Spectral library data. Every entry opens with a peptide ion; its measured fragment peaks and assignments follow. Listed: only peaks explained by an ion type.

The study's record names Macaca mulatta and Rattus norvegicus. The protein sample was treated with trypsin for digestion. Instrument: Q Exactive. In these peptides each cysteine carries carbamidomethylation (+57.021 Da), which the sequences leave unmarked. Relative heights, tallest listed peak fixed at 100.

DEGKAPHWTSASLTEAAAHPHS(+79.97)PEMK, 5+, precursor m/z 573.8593
201.121 100 int. SL
203.101 18 int. TE-CO
209.101 19 int. AH
213.085 11 int. TE-H2O
217.080 47 a2+
227.101 6 int. PE
231.095 20 int. TE
235.117 25 int. PH
245.074 36 b2+
260.142 6 y2-H2O+
278.151 52 y2+
351.175 12 int. AAAH
430.187 6 b4+
501.225 12 b5+
502.727 6 b9-H2O++
504.244 48 y4+
543.759 13 y10-H3PO4++
546.241 6 b10-H2O++
555.250 23 b10++
579.273 46 y11-H3PO4++
581.762 19 b11-H2O++
590.766 15 b11++
592.742 11 y10++
625.274 57 b12-H2O++
628.270 31 y11++
634.281 46 b12++
643.794 17 y12-H3PO4++
644.297 17 y12-H3PO4++ iso1
654.307 7 b19+++
681.814 6 b13-H2O++
683.778 12 y12-H2O++
692.784 17 y12++
694.312 19 y13-H3PO4++
710.323 14 y6-H3PO4+
735.331 27 b7+
743.307 14 y13++
807.373 51 y7-H3PO4+
905.349 44 y7+
921.408 6 b8+
Conf.: 0.99

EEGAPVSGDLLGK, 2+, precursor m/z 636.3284
88.040 14 D immonium
102.055 28 a1+
129.102 90 y1-H2O+
130.086 31 y1-NH3+
147.112 50 y1+
204.134 19 y2+
231.097 21 a2+
240.097 30 int. EGA-H2O
241.081 51 b2-H2O+
258.109 27 int. EGA
259.092 17 b2+
298.103 54 b3-H2O+
316.112 25 b3+
369.139 13 b4-H2O+
443.255 34 y9++
569.291 12 int. PVSGDL
602.350 18 y6+
689.380 64 y7+
788.448 28 y8+
885.504 100 y9+
1013.555 15 y11+
Conf.: 0.99